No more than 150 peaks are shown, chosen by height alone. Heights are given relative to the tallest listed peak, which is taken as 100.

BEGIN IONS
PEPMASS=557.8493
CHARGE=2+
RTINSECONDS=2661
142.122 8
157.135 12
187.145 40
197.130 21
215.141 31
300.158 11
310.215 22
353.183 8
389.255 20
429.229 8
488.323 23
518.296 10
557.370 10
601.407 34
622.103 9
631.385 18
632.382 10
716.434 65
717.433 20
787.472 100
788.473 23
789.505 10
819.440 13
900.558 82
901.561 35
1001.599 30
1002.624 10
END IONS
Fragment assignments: 389.255 [y3 +TLR], 488.323 [y4 +V], 601.407 [y5 +L], 716.434 [y6 +D], 787.472 [y7 +A], 900.558 [y8 +L], 1001.599 [y9 +T], 215.141 [b2 +LT], 197.130 [b2-H2O], 310.215 [b3-H2O], 187.145 [a2], 300.158 [int(LAD)], 717.433 [y6+i], 788.473 [y7+i], 901.561 [y8+i]
First choice: LTLADLVTLR
Chance of being right: 0.99
PTMs: none
Molecular formula: C50H91N13O15
Calculated mass: 1113.6758 Da
Precursor mass error: +7.4 ppm
Intensity explained: 81%
Cleavages seen: 7 of 9
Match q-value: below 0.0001
From protein: YkgJ family cysteine cluster protein (C3Y92_18600, A0A4P6HS61)
Residues: 46-55
Measured neutral mass: 1113.684 Da

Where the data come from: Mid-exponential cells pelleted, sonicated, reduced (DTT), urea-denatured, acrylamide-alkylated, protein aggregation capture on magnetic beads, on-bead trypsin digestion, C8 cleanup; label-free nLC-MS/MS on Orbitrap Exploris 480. Recorded for this sample: material: cells; genotype: wild type; treatment: electron donor: methanol; dose: 20 mM; medium: sulfate basal medium with cobalt and vitamin B12; time: mid-exponential phase. enzyme=trypsin. Fragmentation was carried out by HCD, with Orbitrap Exploris 480 as the instrument.